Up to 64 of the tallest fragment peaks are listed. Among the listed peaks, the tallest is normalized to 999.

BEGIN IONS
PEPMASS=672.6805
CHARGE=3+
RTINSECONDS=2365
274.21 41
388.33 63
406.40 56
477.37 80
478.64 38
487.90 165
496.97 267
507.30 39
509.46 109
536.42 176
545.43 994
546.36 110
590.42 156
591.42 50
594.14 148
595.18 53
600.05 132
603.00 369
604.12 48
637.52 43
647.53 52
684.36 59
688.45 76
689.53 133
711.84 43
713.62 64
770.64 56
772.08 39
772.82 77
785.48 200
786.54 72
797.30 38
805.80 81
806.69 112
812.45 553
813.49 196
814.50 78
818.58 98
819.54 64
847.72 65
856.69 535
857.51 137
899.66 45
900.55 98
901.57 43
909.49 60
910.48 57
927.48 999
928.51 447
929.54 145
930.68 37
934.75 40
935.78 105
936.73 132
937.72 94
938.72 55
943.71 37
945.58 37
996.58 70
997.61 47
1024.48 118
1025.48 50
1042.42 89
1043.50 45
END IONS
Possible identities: {"[iTRAQ8plex]-TALVERN[Deamidated]DFASGTSSR": "99%"}
Modified residues: an iTRAQ 8-plex tag on the N-terminus and deamidation on N7
Chemical formula: C77[13C]7H138N25[15N]O31
Calculated monoisotopic mass: 2015.0227 Da
Precursor mass error: -1.5 ppm
Share of listed intensity explained: 57%
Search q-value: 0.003
Neutral mass: 2015.020 Da
Order taken from the database: F9-A10, G12-R16
Peak labels: 406.40 (b1), 477.37 (b2), 487.90 (b6(2+)), 507.30 (y5), 545.43 (b7(2+)), 590.42 (b3), 591.42 (b3 M+1), 600.05 (y11(2+)), 603.00 (b8(2+)), 689.53 (b4), 711.84 (b10(2+)), 770.64 (y14(2+)), 805.80 (y15(2+)), 812.45 (y8), 813.49 (y8 M+1), 818.58 (b5), 819.54 (b5 M+1), 909.49 (y9-18), 927.48 (y9), 928.51 (y9 M+1), 1024.48 (y10-18), 1042.42 (y10), 1043.50 (y10 M+1)

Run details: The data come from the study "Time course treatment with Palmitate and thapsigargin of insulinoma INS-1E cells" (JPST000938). Sample organism: Rattus rattus. Experimental condition: material: INS-1E insulinoma cells; strain: INS-1E. enzyme=trypsin. Spectra from LTQ Orbitrap Velos, fragmentation method CID. Fragment masses are of low resolution, good to about 0.5 m/z.